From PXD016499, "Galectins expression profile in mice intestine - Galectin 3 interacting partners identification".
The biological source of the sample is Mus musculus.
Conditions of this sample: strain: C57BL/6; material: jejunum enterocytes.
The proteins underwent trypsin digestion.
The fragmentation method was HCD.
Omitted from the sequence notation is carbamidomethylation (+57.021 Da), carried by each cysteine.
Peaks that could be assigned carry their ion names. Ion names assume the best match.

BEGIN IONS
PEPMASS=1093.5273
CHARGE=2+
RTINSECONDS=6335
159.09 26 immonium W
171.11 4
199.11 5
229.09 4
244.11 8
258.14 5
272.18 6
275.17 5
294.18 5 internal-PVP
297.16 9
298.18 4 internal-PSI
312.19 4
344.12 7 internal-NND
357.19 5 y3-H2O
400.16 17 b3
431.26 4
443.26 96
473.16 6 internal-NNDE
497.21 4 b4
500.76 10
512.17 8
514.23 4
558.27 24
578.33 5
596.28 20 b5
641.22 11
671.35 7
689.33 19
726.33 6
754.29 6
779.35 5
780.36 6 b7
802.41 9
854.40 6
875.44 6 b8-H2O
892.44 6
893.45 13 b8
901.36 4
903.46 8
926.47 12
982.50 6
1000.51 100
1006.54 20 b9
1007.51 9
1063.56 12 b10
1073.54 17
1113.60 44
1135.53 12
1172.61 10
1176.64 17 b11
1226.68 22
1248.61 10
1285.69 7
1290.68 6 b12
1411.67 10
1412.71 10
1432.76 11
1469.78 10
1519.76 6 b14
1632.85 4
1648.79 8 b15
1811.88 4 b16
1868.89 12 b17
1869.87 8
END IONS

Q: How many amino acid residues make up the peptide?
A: 19 residues in total.

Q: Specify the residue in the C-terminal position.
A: Leucine or isoleucine (L/I)

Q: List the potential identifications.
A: DFHPVPSIIGINNDEYGWI
Reliability: 0.99
Not ruled out: none in contention